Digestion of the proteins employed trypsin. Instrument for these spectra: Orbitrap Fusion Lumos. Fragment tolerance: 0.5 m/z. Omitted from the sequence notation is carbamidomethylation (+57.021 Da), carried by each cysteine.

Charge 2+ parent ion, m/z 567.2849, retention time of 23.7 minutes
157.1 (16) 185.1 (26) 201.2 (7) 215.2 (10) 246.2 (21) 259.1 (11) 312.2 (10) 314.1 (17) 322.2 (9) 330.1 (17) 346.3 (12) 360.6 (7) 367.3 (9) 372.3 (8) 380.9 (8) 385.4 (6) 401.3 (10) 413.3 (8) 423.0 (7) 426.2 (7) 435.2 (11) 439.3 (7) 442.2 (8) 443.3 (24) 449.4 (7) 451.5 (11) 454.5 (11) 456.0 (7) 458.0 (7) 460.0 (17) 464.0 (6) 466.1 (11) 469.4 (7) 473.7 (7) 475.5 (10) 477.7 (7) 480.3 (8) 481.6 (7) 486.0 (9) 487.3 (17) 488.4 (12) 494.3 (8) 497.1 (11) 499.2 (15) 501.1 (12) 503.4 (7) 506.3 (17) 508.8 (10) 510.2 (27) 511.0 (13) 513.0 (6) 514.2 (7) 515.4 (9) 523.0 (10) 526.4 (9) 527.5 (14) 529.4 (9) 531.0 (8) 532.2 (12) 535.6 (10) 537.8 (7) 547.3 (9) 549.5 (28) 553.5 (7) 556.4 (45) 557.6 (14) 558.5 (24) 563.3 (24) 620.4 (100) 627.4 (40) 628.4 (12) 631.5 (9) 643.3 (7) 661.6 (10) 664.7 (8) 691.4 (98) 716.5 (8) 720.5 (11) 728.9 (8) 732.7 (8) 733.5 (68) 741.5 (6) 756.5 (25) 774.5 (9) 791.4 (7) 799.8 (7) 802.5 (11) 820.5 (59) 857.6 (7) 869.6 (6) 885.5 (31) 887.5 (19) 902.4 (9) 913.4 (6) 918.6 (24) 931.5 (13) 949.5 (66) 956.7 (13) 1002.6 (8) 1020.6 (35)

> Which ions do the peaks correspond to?
* 185.1 = b2
* 314.1 = b3
* 322.2 = y2
* 346.3 = y7++
* 426.2 = b4-NH3
* 435.2 = y3
* 443.3 = b4
* 475.5 = y9++
* 506.3 = y4
* 514.2 = b5
* 558.5 = parent-H2O++
* 563.3 = y5
* 620.4 = y6
* 691.4 = y7
* 802.5 = y8-H2O
* 820.5 = y8
* 931.5 = y9-H2O or a10
* 949.5 = y9
* 1002.6 = y10-H2O
* 1020.6 = y10

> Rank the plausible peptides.
LAEEAGGAIM(+15.99)R [almost certain, 99%]

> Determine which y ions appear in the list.
y2, y3, y4, y5, y6, y7, y8, y9 and y10.

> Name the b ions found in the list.
b2, b3, b4 and b5.

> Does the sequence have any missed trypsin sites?
There are none.